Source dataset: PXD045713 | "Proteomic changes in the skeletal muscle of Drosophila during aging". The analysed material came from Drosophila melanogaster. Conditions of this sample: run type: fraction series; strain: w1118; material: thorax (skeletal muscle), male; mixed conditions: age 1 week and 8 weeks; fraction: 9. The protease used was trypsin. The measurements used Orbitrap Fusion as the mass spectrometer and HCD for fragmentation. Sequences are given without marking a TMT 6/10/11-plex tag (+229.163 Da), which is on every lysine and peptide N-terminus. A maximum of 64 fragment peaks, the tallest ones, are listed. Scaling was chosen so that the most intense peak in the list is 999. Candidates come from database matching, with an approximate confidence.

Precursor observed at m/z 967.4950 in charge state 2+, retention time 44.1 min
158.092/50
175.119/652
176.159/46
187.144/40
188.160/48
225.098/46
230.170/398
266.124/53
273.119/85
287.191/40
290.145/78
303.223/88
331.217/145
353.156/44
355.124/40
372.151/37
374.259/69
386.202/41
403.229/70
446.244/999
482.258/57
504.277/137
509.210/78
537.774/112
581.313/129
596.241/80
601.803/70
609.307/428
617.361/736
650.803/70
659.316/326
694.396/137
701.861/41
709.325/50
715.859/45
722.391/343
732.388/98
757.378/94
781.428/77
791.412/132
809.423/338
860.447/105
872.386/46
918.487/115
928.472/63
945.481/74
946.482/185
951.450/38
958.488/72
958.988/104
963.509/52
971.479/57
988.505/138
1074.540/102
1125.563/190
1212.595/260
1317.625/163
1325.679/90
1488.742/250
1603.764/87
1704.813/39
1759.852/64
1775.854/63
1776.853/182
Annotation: 158.092: y1-17, 175.119: y1, 225.098: int SH, 230.170: intact tag, 266.124: int HQ, 273.119: y2-17, 290.145: y2, 303.223: a1, 331.217: b1, 353.156: int SHQ, 372.151: int QQD, 386.202: y3-17, 403.229: y3, 446.244: b2, 504.277: y4, 509.210: int HQQD, 537.774: b7^2, 581.313: a3, 601.803: b8^2, 609.307: b3, 617.361: y5, 650.803: b9-17^2, 659.316: b9^2, 694.396: a4, 715.859: b10^2, 722.391: b4, 732.388: y6, 757.378: b11-18^2, 781.428: a5, 791.412: b5-18, 809.423: b5, 860.447: y7, 918.487: a6, 928.472: b6-18, 946.482: b6, 958.488: precursor-18^2, 958.988: precursor-17^2, 971.479: y8-17, 988.505: y8, 1074.540: b7, 1125.563: y9, 1212.595: y10, 1317.625: b9, 1325.679: y11, 1488.742: y12, 1603.764: y13, 1759.852: b13
Candidates, best first:
* TDYLSHQQDITIDR (very high)
Modifications: only the fixed ones | Elemental formula: C80[13C]4H133N22[15N]O29 | Monoisotopic mass: 1932.9744 Da | Cleavages seen: 13 of 13 | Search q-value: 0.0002